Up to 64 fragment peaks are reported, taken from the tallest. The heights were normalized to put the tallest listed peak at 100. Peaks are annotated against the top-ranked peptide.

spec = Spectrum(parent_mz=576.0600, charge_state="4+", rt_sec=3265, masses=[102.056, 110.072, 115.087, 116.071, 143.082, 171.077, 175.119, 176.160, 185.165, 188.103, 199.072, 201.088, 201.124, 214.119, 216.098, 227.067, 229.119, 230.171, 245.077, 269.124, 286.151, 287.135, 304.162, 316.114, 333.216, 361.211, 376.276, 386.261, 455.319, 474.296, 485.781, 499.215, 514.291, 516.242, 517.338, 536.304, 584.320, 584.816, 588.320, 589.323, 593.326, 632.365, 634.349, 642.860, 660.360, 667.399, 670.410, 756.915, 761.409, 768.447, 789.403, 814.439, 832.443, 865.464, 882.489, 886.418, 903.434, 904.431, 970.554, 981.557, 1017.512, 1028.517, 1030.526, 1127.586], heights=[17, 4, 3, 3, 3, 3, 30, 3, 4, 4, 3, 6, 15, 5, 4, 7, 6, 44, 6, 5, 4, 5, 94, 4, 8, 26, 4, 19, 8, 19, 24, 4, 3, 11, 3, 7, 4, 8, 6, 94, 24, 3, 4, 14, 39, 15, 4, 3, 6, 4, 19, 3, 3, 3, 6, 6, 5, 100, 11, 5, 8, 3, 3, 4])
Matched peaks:
* 102.056 = E immonium
* 175.119 = y1
* 188.103 = internal NT-CO
* 201.088 = internal AE
* 201.124 = internal LD-CO
* 214.119 = internal VN
* 216.098 = internal NT
* 227.067 = internal ED-H2O
* 229.119 = internal LD
* 230.171 = cleaved tag
* 245.077 = internal ED
* 286.151 = y2-H2O
* 287.135 = y2-NH3
* 304.162 = y2
* 316.114 = internal DAE
* 333.216 = a1
* 361.211 = b1
* 455.319 = internal PK[+229.1629]
* 474.296 = b2
* 485.781 = y6++
* 499.215 = y4-NH3
* 516.242 = y4
* 536.304 = y7++
* 584.320 = y8-H2O++
* 584.816 = y8-NH3++
* 589.323 = b3
* 593.326 = y8++
* 632.365 = a4
* 634.349 = y9-NH3++
* 642.860 = y9++
* 660.360 = b4
* 667.399 = internal PK[+229.1629]PD
* 670.410 = internal NTPK[+229.1629]
* 756.915 = y11++
* 761.409 = a5
* 789.403 = b5
* 886.418 = b6-H2O
* 904.431 = b6
* 970.554 = y6
* 1017.512 = b7
Possible identities:
* [+229.1629]-MLDAEDIVNTPK[+229.1629]PDER, probability 99%
Modified residues: a TMT 6/10/11-plex tag on the N-terminus and a TMT 6/10/11-plex tag on K12; Molecular formula: C93[13C]8H167N23[15N]2O33S; Calculated monoisotopic mass: 2300.2088 Da; Share of listed intensity explained: 87%; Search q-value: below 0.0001; Source protein: Alpha-actinin-2 (Actn2, Q9JI91); Protein positions: 228-243; Observed mass: 2300.211 Da; Stretches of unproven order: P11-K12, P13-D14

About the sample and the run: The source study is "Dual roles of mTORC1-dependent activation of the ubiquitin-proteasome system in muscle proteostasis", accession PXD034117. The sample derives from Mus musculus. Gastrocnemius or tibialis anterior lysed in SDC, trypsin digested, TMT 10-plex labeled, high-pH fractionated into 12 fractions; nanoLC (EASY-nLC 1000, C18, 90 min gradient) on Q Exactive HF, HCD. Sample conditions: material: skeletal muscle. The digesting enzyme was trypsin. The instrument used was Q Exactive HF.